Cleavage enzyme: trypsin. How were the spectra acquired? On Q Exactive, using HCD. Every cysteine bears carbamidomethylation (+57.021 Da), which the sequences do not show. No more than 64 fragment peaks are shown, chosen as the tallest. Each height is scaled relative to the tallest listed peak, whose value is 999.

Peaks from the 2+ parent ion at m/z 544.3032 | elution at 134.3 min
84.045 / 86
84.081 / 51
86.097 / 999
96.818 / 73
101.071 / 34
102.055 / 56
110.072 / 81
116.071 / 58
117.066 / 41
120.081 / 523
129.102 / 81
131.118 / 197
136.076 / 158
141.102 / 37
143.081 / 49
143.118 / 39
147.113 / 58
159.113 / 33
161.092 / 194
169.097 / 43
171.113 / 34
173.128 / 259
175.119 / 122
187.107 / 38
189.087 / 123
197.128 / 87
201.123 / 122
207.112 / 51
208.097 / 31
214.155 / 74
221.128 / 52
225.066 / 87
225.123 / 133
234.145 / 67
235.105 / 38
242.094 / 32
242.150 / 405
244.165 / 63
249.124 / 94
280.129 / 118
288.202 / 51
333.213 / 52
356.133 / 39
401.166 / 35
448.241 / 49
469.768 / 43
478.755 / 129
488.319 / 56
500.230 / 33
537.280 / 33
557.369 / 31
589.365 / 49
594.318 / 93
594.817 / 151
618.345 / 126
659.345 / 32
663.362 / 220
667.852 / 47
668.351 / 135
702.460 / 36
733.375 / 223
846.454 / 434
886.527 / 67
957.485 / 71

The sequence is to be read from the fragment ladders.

Since the precursor at m/z 544.3032 has charge 2+, its neutral mass is 1086.592 Da.

y series, C-terminal end first, starting from the mass of water plus a proton (19.018):
y1 147.113: +128.095 = K
y2 234.145: +87.032 = S
y3 333.213: +99.068 = V
y4 448.241: +115.028 = D
y6 618.345: +170.104 = a gap that could be A + V, or G + L/I
y7 733.375: +115.030 = D
y8 846.454: +113.079 = L/I
Last y ion to whole peptide (MH+): 241.15 = a gap that could be L/I + Q

Reading, N- to C-terminus: [241.15]LD[170.104]DVSK (unresolved stretches are given as masses). I and L are not distinguished.

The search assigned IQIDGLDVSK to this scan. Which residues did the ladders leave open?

241.15: IQ, 241.143 by calculation
170.104: GL, 170.106 by calculation
The peptide's calculated mass is 1086.592 Da.

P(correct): 0.99
Fragment assignments: 147.113 -> y1 | 234.145 -> y2 | 333.213 -> y3 | 448.241 -> y4 | 618.345 -> y6 | 733.375 -> y7 | 846.454 -> y8 | 242.150 -> b2 | 129.102 -> y1-H2O | 957.485 -> y9-NH3 | 478.755 -> y9-H2O^2+ | 225.123 -> b2-NH3 | 214.155 -> a2 | 401.166 -> internal DGLD | 84.045 -> Q-NH3 immonium | 84.081 -> K-NH3 immonium | 86.097 -> L/I immonium | 101.071 -> Q immonium